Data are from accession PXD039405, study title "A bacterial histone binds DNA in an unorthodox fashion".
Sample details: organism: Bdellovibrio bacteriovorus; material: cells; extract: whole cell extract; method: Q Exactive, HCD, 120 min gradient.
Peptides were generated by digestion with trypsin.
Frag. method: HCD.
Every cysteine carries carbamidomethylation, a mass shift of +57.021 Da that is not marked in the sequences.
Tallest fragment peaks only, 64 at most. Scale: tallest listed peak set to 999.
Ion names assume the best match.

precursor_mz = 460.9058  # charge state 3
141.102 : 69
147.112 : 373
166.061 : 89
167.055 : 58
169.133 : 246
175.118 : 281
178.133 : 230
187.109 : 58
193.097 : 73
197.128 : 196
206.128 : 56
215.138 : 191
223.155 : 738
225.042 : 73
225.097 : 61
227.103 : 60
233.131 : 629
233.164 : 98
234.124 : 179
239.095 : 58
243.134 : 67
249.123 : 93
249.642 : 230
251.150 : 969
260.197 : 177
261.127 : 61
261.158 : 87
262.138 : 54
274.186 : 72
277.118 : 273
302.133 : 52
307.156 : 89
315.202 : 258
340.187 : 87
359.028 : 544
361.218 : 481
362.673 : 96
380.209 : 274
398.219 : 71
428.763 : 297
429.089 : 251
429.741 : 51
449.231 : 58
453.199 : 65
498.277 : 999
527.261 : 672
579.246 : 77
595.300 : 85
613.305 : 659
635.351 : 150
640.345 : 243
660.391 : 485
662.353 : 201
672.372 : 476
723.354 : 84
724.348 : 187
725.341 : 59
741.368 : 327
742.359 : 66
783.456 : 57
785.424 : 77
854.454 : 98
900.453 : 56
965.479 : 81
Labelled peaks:
m/z 175.118: y1 +R
m/z 274.186: y2 +V
m/z 361.218: y3 +S
m/z 498.277: y4 +H
m/z 249.642: y4^2
m/z 613.305: y5 +N[+0.9840]
m/z 307.156: y5^2
m/z 741.368: y6 +Q
m/z 854.454: y7 +I
m/z 251.150: b2 +HL
m/z 398.219: b3 +F
m/z 527.261: b4 +E
m/z 640.345: b5 +I
m/z 723.354: y6-H2O
m/z 362.673: y6-NH3^2
m/z 965.479: y8-H2O
m/z 380.209: b3-H2O
m/z 223.155: a2
m/z 187.109: int. SV
m/z 215.138: int. EI-CO
m/z 225.097: int. HS
m/z 233.164: int. LF-CO
m/z 243.134: int. EI
m/z 249.123: int. FE-CO
m/z 261.158: int. LF
m/z 277.118: int. FE
Peptide: HLFEIQN[+0.9840]HSVR
Confidence in the match: near certain
Formula: C61H93N19O18
Calculated mass: 1379.6946 Da
Precursor error: +0.7 ppm
Bond coverage: 9 of 10
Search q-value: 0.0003
Neutral mass: 1379.696 Da
Order taken from the database: H1-L2